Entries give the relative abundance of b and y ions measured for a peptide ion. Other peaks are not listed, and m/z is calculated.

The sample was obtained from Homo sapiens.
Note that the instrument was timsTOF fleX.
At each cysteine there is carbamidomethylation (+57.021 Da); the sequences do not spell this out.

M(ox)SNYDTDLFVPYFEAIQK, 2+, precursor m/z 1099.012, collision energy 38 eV
mass_to_charge: 388.255; abundance: 1071; id: y3
mass_to_charge: 735.404; abundance: 5952; id: y6
mass_to_charge: 995.520; abundance: 6548; id: y8
mass_to_charge: 1202.503; abundance: 6548; id: b10
mass_to_charge: 1241.656; abundance: 10000; id: y10

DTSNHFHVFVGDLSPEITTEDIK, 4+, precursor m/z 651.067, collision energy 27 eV
mass_to_charge: 260.197; abundance: 2600; id: y2
mass_to_charge: 410.227; abundance: 3406; id: y7++
mass_to_charge: 420.175; abundance: 3662; id: b7++
mass_to_charge: 469.709; abundance: 3076; id: b8++
mass_to_charge: 504.266; abundance: 1355; id: y4
mass_to_charge: 523.274; abundance: 8569; id: y9++
mass_to_charge: 543.244; abundance: 5166; id: b9++
mass_to_charge: 555.216; abundance: 2051; id: b5
mass_to_charge: 566.790; abundance: 2856; id: y10++
mass_to_charge: 592.778; abundance: 4614; id: b10++
mass_to_charge: 605.314; abundance: 3003; id: y5
mass_to_charge: 678.802; abundance: 4761; id: b12++
mass_to_charge: 702.284; abundance: 2087; id: b6
mass_to_charge: 706.362; abundance: 4065; id: y6
mass_to_charge: 735.344; abundance: 4065; id: b13++
mass_to_charge: 778.860; abundance: 10000; id: b14++
mass_to_charge: 819.446; abundance: 2820; id: y7
mass_to_charge: 827.386; abundance: 4395; id: b15++
mass_to_charge: 839.343; abundance: 4651; id: b7
mass_to_charge: 891.908; abundance: 3076; id: b16++
mass_to_charge: 938.411; abundance: 2161; id: b8
mass_to_charge: 948.450; abundance: 3186; id: b17++
mass_to_charge: 948.488; abundance: 2893; id: y8
mass_to_charge: 950.489; abundance: 2454; id: y17++
mass_to_charge: 1045.541; abundance: 696; id: y9
mass_to_charge: 1085.480; abundance: 1941; id: b9
mass_to_charge: 1356.597; abundance: 1794; id: b12

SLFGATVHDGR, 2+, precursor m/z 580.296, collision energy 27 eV
mass_to_charge: 348.192; abundance: 7144; id: b3
mass_to_charge: 476.250; abundance: 2739; id: b5
mass_to_charge: 484.226; abundance: 9165; id: y4
mass_to_charge: 577.298; abundance: 4048; id: b6
mass_to_charge: 583.295; abundance: 3691; id: y5
mass_to_charge: 684.342; abundance: 10000; id: y6
mass_to_charge: 755.379; abundance: 7261; id: y7
mass_to_charge: 812.401; abundance: 6548; id: y8
mass_to_charge: 813.425; abundance: 5835; id: b8
mass_to_charge: 928.452; abundance: 5596; id: b9
mass_to_charge: 959.469; abundance: 9287; id: y9

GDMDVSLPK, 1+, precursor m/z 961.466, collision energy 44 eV
mass_to_charge: 444.282; abundance: 2527; id: y4
mass_to_charge: 518.192; abundance: 7803; id: b5
mass_to_charge: 718.308; abundance: 10000; id: b7
mass_to_charge: 789.417; abundance: 5273; id: y7
mass_to_charge: 815.360; abundance: 5493; id: b8